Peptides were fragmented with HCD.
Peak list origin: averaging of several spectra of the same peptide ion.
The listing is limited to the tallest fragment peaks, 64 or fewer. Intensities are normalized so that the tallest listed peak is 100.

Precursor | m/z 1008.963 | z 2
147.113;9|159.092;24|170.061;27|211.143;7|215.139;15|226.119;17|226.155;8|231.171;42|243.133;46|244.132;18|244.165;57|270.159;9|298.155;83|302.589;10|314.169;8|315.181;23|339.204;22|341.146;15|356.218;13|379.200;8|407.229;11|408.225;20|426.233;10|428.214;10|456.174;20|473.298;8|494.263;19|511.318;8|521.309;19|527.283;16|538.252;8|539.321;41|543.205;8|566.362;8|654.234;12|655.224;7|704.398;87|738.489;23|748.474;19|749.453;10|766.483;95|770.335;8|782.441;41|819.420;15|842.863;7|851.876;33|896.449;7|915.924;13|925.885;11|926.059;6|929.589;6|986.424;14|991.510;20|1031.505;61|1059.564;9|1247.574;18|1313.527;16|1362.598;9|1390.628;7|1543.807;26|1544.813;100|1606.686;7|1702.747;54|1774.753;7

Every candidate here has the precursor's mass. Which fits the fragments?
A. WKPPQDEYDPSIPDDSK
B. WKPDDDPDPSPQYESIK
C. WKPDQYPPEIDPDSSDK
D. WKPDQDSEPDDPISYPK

D (WKPDQDSEPDDPISYPK).

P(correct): 99%
Peaks accounted for: 147.113 = y1, 244.165 = y2, 407.229 = y3, 494.263 = y4, 704.398 = y6, 819.420 = y7, 1031.505 = y9, 1247.574 = y11, 1362.598 = y12, 1702.747 = y15, 851.876 = y15^2+, 915.924 = y16^2+, 315.181 = b2, 986.424 = b8, 1313.527 = b11, 226.155 = y2-H2O, 842.863 = y15-H2O^2+, 298.155 = b2-NH3, 341.146 = int. PDQ, 456.174 = int. PDQD, 538.252 = int. PDDPI, 543.205 = int. PDQDS, 159.092 = imm(W)